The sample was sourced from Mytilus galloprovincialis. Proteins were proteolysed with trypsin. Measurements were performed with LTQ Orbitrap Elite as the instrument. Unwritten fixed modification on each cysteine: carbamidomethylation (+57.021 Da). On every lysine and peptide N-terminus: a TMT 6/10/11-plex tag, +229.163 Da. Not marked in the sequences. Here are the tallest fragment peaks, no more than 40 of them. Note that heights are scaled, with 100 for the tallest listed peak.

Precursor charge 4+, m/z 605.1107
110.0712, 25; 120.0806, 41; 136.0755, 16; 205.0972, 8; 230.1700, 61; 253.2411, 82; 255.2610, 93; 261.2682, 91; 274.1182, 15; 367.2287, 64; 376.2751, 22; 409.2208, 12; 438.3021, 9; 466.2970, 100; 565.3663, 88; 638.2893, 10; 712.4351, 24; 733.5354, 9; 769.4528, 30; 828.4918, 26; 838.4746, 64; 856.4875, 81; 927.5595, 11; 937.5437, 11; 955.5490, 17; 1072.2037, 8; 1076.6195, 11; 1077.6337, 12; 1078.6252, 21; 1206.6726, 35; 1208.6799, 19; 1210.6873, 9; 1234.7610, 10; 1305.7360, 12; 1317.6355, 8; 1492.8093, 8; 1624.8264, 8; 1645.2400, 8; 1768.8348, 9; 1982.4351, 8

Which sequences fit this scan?
HVVFGSVVEGMDVVKK, probability 0.99

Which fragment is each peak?
b2 466.30, b3 565.37, b6 856.49, b1 367.23, b6-H2O 838.47, tag ion 230.17, F immonium 120.08, b5 769.45, a6 828.49, H immonium 110.07, b4 712.44, y1 376.28, b7 955.55, a7 927.56, b7-H2O 937.54, y7 1234.76, a2 438.30, y2 733.54, internal FG 205.10